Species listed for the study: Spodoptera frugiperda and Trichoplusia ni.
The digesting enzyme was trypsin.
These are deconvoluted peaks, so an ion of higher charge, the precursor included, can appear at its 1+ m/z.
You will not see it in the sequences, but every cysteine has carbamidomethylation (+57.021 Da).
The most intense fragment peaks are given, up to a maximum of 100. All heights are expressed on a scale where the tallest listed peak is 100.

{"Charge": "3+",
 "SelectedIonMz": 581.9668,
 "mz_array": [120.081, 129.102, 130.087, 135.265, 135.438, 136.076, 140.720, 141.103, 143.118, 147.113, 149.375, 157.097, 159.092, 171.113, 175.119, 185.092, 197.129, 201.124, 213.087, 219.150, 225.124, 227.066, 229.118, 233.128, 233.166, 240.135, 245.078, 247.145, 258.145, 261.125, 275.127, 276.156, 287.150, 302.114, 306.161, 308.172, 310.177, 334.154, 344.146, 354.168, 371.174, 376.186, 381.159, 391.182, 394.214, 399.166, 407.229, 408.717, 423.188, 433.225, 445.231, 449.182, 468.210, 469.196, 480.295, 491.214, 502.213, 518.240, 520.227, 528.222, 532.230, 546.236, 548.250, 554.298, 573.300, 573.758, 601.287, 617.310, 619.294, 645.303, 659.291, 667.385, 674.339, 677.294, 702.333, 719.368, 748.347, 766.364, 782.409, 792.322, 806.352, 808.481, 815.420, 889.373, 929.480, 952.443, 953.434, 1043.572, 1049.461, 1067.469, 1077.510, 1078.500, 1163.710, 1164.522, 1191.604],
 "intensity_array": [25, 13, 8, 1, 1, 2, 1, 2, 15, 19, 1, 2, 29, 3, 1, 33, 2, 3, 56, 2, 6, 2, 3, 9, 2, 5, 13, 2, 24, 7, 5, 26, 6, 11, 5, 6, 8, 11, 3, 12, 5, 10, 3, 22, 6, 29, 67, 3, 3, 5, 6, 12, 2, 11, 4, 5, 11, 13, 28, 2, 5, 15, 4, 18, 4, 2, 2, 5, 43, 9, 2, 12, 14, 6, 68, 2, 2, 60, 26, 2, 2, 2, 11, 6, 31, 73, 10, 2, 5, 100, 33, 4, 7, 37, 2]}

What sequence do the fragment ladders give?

Precursor m/z 581.9668, charge 3+, neutral mass 1742.879 Da.

y ions in order from the C-terminus, measured from water plus a proton (19.018):
y1 147.113: +128.095 = K
y2 310.177: +163.064 = Y
y3 407.229: +97.052 = P
y4 554.298: +147.069 = F
y5 667.385: +113.087 = L/I
y6 782.409: +115.024 = D
y7 929.480: +147.071 = F
From the last y ion to the whole peptide (MH+): 814.41 = an open gap

The b-ion series, read from the N-terminus, with a start of 1.007 (one proton):
b2 171.113: +170.106 = a gap that fits A + V, or G + L/I (order open)
b3 308.172: +137.059 = H
b4 445.231: +137.059 = H
b6 702.333: +257.102 = a gap that fits A + W, or C(+57.02) + P, or E + Q (order open)
b7 815.420: +113.087 = L/I
b9 1077.510: +262.090 = a gap that fits D + F, or M + M (order open)

These steps get as far as <170.106>HH<257.102>LFDLFPYK, leaving the gaps open. L is written for L/I.

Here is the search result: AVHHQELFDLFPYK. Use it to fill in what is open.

AV weighs 170.106, for the gap of 170.106.
QE weighs 257.101, for the gap of 257.102.
The whole peptide comes to 1742.878 Da, against 1742.879 measured.

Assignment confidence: confident
Assigned peaks: 120.081 (imm. F), 129.102 (y1-H2O), 130.087 (y1-NH3), 136.076 (imm. Y), 143.118 (a2), 147.113 (y1), 171.113 (b2), 287.150 (b5^2), 308.172 (b3), 310.177 (y2), 376.186 (int. LFD), 407.229 (y3), 445.231 (b4), 532.230 (int. HHQE), 554.298 (y4), 667.385 (y5), 674.339 (a6), 702.333 (b6), 782.409 (y6), 815.420 (b7), 929.480 (y7), 1077.510 (b9)